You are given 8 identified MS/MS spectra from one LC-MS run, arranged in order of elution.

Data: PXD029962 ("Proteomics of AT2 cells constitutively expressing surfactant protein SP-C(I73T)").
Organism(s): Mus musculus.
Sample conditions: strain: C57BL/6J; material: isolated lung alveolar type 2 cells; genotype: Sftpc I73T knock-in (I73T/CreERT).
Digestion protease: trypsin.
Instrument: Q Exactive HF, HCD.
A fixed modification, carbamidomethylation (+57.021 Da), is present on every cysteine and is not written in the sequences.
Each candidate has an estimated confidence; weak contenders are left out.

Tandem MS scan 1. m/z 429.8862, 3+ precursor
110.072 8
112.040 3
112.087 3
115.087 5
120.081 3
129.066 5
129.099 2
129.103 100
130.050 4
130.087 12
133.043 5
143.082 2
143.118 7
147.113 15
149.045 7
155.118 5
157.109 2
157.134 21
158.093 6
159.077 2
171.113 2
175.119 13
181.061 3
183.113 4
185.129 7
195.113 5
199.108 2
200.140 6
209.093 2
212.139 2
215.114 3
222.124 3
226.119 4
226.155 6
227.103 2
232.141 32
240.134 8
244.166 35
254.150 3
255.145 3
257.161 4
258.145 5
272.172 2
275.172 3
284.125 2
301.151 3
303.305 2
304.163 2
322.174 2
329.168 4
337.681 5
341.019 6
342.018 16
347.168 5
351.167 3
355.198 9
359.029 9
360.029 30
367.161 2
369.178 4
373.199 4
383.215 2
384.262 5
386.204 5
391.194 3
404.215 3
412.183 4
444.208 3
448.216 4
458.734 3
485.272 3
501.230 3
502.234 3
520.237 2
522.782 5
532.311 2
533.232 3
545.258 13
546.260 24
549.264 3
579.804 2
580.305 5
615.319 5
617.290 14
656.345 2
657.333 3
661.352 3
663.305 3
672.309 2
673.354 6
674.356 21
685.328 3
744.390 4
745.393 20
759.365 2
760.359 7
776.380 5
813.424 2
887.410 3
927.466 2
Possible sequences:
- [Acetyl]-SNKRPNTTDGR - 0.90
Elemental formula: C50H86N20O20
Precursor error: +3.1 ppm
Intensity explained: 14%
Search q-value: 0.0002
Precursor neutral mass: 1286.637 Da
Peaks accounted for: 175.119 [y1 +R] | 232.141 [y2 +G] | 347.168 [y3 +D] | 448.216 [y4 +T] | 549.264 [y5 +T] | 663.305 [y6 +N] | 760.359 [y7 +P] | 458.734 [y8++ +R] | 522.782 [y9++ +K] | 579.804 [y10++ +N] | 130.050 [b1 +[Acetyl]-S] | 157.109 [y1-H2O] | 158.093 [y1-NH3] | 215.114 [y2-NH3] | 112.087 [Imm-R-NH3]

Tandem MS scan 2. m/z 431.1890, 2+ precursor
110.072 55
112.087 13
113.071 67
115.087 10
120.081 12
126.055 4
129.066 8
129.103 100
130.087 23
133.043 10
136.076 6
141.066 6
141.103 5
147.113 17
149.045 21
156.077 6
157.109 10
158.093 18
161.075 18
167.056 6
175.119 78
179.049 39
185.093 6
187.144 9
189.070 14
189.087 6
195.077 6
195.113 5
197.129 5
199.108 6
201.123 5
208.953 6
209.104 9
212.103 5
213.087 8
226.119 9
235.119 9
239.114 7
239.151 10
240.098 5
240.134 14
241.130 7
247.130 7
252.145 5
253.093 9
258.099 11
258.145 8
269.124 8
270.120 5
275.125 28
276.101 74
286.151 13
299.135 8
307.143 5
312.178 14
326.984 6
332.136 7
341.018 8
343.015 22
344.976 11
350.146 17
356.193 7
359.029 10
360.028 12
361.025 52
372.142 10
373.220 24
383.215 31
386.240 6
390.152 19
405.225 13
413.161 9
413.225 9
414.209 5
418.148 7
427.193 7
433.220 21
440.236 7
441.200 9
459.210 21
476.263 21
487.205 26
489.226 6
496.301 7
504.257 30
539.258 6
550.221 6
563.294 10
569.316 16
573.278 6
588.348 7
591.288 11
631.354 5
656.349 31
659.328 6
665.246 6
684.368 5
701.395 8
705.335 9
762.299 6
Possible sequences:
- VPDHHPC - 0.90
Elemental formula: C36H52N12O11S
Precursor error: +4.1 ppm
Intensity explained: 14%
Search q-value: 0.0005
Precursor neutral mass: 860.363 Da
Peaks accounted for: 179.049 [y1 +C] | 276.101 [y2 +P] | 413.161 [y3 +H] | 550.221 [y4 +H] | 665.246 [y5 +D] | 762.299 [y6 +P] | 197.129 [b2 +VP] | 110.072 [Imm-H] | 133.043 [Imm-C(cam)]

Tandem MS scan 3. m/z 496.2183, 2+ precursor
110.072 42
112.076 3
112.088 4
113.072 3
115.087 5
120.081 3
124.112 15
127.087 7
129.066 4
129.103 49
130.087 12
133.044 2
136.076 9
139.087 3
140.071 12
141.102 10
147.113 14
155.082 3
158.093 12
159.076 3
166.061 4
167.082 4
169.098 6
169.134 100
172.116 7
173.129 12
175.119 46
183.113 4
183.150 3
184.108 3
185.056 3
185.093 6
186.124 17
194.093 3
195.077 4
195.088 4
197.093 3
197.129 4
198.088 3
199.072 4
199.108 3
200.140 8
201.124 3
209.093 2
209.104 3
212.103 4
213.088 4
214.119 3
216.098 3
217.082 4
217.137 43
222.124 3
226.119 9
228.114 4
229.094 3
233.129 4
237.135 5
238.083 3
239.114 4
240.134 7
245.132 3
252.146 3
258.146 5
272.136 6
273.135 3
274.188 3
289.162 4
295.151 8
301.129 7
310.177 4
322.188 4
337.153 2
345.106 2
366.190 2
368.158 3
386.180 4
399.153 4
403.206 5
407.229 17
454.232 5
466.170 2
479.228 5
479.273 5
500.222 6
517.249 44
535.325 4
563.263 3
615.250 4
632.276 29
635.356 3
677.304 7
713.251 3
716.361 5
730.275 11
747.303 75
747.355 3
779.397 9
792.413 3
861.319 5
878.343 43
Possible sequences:
- IMDDNNNR - 0.99
Elemental formula: C37H62N14O16S
Precursor error: +3.2 ppm
Intensity explained: 37%
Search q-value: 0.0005
Precursor neutral mass: 990.422 Da
Peaks accounted for: 175.119 [y1 +R] | 289.162 [y2 +N] | 403.206 [y3 +N] | 517.249 [y4 +N] | 632.276 [y5 +D] | 747.303 [y6 +D] | 878.343 [y7 +M] | 245.132 [b2 +IM] | 158.093 [y1-NH3] | 272.136 [y2-NH3] | 386.180 [y3-NH3] | 500.222 [y4-NH3] | 615.250 [y5-NH3] | 730.275 [y6-NH3] | 861.319 [y7-NH3] | 217.137 [a2] | 345.106 [internal DDN] | 112.088 [Imm-R-NH3]

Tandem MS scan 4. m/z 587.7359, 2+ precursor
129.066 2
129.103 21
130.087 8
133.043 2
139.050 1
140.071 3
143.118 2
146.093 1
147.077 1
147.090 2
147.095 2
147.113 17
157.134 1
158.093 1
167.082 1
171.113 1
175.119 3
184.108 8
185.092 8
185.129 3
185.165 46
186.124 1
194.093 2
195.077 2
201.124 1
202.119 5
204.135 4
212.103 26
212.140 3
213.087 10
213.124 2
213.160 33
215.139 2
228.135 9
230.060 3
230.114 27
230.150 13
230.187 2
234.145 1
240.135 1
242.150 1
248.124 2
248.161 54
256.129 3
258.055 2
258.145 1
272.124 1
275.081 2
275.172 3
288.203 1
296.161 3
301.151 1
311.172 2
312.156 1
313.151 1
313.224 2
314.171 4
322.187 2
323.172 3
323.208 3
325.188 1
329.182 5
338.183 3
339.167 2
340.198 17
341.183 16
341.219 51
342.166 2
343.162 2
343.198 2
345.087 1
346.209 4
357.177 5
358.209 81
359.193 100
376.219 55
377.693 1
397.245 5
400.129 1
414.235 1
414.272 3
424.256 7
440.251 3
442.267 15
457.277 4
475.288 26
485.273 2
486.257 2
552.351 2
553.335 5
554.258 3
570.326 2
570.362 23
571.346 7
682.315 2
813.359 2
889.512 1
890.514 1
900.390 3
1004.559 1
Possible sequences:
- CNSMQSEYR - 0.90
Elemental formula: C45H71N15O18S2
Precursor error: +2.5 ppm
Intensity explained: 3%
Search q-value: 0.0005
Precursor neutral mass: 1173.457 Da
Peaks accounted for: 175.119 [y1 +R] | 338.183 [y2 +Y] | 554.258 [y4 +SE] | 682.315 [y5 +Q] | 813.359 [y6 +M] | 900.390 [y7 +S] | 275.081 [b2 +CN] | 158.093 [y1-NH3] | 258.055 [b2-NH3] | 345.087 [b3-NH3] | 133.043 [a1]

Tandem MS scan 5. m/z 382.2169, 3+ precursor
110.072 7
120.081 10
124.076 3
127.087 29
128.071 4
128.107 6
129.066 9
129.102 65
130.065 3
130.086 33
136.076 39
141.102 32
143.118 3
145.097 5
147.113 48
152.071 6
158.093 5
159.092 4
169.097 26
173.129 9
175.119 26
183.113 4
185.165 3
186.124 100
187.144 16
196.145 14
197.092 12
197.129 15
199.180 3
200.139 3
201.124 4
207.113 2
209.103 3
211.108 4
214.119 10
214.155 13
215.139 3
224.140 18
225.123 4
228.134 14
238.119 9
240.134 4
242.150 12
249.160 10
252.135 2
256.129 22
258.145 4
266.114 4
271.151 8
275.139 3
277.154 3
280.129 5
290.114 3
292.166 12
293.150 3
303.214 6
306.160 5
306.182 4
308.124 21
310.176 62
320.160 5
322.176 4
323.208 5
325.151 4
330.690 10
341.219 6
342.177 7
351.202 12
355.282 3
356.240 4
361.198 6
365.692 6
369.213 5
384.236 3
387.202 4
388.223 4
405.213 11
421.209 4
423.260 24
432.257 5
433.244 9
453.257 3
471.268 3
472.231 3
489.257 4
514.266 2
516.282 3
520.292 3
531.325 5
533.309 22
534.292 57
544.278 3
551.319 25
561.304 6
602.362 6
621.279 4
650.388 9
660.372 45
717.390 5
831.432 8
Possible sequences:
- VTLNDAVEKR - 0.90
Elemental formula: C48H85N15O17
Precursor error: +3.6 ppm
Intensity explained: 7%
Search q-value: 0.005
Precursor neutral mass: 1143.629 Da
Peaks accounted for: 175.119 [y1 +R] | 303.214 [y2 +K] | 432.257 [y3 +E] | 531.325 [y4 +V] | 602.362 [y5 +A] | 717.390 [y6 +D] | 831.432 [y7 +N] | 201.124 [b2 +VT] | 158.093 [y1-NH3] | 183.113 [b2-H2O] | 173.129 [a2]

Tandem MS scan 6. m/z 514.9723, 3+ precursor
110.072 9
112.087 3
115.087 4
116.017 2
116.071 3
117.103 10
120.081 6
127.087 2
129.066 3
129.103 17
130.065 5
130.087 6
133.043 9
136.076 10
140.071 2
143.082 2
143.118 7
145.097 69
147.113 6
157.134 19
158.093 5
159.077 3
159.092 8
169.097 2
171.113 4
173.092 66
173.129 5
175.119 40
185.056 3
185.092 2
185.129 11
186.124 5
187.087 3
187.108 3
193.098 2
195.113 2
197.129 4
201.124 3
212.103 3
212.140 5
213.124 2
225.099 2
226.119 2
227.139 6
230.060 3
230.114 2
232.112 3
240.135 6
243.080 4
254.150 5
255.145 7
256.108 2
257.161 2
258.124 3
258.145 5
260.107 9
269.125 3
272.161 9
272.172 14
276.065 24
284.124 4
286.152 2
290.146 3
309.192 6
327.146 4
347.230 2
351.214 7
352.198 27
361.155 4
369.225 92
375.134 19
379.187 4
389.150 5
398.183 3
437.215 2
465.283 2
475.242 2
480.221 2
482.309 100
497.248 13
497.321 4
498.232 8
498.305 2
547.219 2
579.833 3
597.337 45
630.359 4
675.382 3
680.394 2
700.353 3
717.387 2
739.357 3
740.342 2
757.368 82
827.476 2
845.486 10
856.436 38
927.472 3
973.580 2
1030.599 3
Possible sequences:
- ALVTGAGKGIGRDTVK - 0.99
Elemental formula: C66H119N21O21
Precursor error: +4.0 ppm
Intensity explained: 9%
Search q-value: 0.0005
Precursor neutral mass: 1541.895 Da
Peaks accounted for: 147.113 [y1 +K] | 347.230 [y3 +TV] | 675.382 [y6 +GRD] | 845.486 [y8 +GI] | 973.580 [y9 +K] | 1030.599 [y10 +G] | 579.833 [y12++ +GA] | 630.359 [y13++ +T] | 185.129 [b2 +AL] | 129.103 [y1-H2O] | 130.087 [y1-NH3] | 827.476 [y8-H2O] | 157.134 [a2] | 112.087 [Imm-R-NH3]

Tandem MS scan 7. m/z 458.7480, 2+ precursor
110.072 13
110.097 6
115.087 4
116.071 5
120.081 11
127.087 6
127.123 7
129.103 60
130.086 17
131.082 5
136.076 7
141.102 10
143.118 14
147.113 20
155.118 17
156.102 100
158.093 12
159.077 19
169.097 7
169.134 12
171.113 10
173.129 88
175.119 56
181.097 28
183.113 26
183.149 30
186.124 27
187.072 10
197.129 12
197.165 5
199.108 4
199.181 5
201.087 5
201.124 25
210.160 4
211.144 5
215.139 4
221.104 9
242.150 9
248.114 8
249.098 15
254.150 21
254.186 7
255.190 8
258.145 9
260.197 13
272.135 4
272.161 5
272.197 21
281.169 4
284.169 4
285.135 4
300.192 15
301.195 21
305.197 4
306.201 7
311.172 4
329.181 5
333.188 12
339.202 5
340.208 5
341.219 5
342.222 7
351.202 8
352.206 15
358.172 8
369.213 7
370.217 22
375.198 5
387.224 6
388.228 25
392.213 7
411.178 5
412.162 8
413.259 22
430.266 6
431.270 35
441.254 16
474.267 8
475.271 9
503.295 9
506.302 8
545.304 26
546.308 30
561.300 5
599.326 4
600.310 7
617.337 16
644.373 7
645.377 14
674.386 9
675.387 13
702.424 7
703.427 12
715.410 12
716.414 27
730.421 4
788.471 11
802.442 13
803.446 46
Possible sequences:
- DALNTLNR - 0.90
Elemental formula: C37H65N13O14
Precursor error: +4.4 ppm
Intensity explained: 10%
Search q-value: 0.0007
Precursor neutral mass: 915.481 Da
Peaks accounted for: 175.119 [y1 +R] | 503.295 [y4 +TLN] | 617.337 [y5 +N] | 730.421 [y6 +L] | 187.072 [b2 +DA] | 158.093 [y1-NH3] | 272.135 [y2-NH3] | 599.326 [y5-H2O] | 600.310 [y5-NH3] | 159.077 [a2] | 272.161 [a3]

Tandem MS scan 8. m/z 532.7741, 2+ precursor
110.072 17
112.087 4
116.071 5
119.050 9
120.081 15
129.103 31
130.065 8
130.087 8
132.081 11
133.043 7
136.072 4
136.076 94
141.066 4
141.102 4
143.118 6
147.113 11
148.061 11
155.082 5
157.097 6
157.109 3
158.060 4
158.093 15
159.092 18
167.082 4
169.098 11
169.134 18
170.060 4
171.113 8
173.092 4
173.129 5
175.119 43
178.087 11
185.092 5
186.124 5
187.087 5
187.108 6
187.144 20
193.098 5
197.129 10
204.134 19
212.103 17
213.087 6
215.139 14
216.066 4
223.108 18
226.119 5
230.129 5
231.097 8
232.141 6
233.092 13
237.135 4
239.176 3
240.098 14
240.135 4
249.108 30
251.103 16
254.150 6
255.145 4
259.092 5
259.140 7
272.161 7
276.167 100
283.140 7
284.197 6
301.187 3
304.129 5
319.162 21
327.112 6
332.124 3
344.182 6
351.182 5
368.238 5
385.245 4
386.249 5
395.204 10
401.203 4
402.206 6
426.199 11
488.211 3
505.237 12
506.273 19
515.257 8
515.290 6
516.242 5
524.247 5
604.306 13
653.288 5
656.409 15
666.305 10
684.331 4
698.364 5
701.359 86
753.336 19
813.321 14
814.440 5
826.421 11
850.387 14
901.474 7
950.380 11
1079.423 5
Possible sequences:
- YSIPVNDTR - 0.99
Elemental formula: C46H73N13O16
Precursor error: +3.6 ppm
Intensity explained: 39%
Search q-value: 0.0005
Precursor neutral mass: 1063.534 Da
Peaks accounted for: 175.119 [y1 +R] | 276.167 [y2 +T] | 505.237 [y4 +ND] | 604.306 [y5 +V] | 701.359 [y6 +P] | 351.182 [y6++] | 814.440 [y7 +I] | 901.474 [y8 +S] | 251.103 [b2 +YS] | 157.109 [y1-H2O] | 158.093 [y1-NH3] | 259.140 [y2-NH3] | 488.211 [y4-NH3] | 684.331 [y6-NH3] | 233.092 [b2-H2O] | 223.108 [a2] | 426.199 [internal PVND] | 112.087 [Imm-R-NH3] | 136.076 [Imm-Y]
Further peaks fit a co-eluting peptide: EGYAWAEDKEHCEEYGR/4 at m/z 532.98, with 232.141 [y2] | 395.204 [y3] | 524.247 [y4] | 653.288 [y5] | 813.321 [y6] | 950.380 [y7] | 1079.423 [y8]